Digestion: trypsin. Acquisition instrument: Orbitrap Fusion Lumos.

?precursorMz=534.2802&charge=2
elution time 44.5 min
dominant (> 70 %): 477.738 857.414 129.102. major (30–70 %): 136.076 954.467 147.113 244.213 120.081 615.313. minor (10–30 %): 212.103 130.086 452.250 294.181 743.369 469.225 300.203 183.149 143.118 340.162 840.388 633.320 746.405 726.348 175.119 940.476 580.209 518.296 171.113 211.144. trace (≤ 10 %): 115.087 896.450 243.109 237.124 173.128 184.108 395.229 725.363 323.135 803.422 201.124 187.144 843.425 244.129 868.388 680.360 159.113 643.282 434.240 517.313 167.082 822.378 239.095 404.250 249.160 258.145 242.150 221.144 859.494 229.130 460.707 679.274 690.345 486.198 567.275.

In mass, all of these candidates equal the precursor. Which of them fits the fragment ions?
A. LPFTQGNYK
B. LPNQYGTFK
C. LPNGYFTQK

B: LPNQYGTFK. Matches (b and y ions) = 5 for A, 10 for B and 6 for C.

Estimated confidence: firm, 99%
Fragment annotation: 477.738 y8++ | 857.414 y7 | 129.102 y1-H2O | 136.076 imm Y | 954.467 y8 | 147.113 y1 | 120.081 imm F | 615.313 y5 | 212.103 internal PN | 130.086 y1-NH3 | 452.250 y4 | 294.181 y2 | 743.369 y6 | 469.225 y8-NH3++ | 183.149 a2 | 340.162 internal PNQ | 840.388 y7-NH3 | 726.348 y6-NH3 | 211.144 b2 | 243.109 internal NQ | 184.108 internal PN-CO | 395.229 y3 | 725.363 y6-H2O | 434.240 y4-H2O
Further peaks fit a co-eluting peptide: IGM[+15.9949]M[+15.9949]DYLLNDKEK [z=3] - 171.113 b2 | 404.250 y3 | 580.209 b5 | 633.320 y5 | 746.405 y6 | 859.494 y7